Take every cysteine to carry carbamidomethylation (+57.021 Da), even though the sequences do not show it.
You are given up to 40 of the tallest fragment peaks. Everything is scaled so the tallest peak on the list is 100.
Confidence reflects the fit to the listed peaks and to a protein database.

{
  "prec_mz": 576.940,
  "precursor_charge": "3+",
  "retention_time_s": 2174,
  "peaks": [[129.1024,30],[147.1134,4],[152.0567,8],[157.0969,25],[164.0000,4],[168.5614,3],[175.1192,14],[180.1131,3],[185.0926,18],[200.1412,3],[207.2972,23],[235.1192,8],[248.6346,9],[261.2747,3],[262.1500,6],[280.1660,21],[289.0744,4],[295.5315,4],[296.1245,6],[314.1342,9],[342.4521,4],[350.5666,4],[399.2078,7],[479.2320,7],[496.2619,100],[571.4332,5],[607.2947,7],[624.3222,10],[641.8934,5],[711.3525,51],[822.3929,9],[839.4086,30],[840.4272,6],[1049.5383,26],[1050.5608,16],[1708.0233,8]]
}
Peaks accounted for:
175.1192 → y1
262.1500 → y2
399.2078 → y3
496.2619 → y4
248.6346 → y4^2
624.3222 → y5
711.3525 → y6
839.4086 → y7
1049.5383 → y9
185.0926 → b2
314.1342 → b3
479.2320 → y4-NH3
607.2947 → y5-NH3
822.3929 → y7-NH3
296.1245 → b3-H2O
157.0969 → a2
200.1412 → internal AK
235.1192 → internal PH
Putative IDs: {"SPEAKS(+79.97)PLQSQPHSR": "98%"}
Modifications: phosphorylation on S6
Chemical formula: C69H114N23O27P
Explained intensity: 69%
Protein: Ena/VASP-like protein (Evl, P70429)
Location: 347-361
Organism: Mus musculus

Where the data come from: Biological source: Mus musculus. Digestion was done with trypsin. What were the spectra measured on? Q Exactive HF.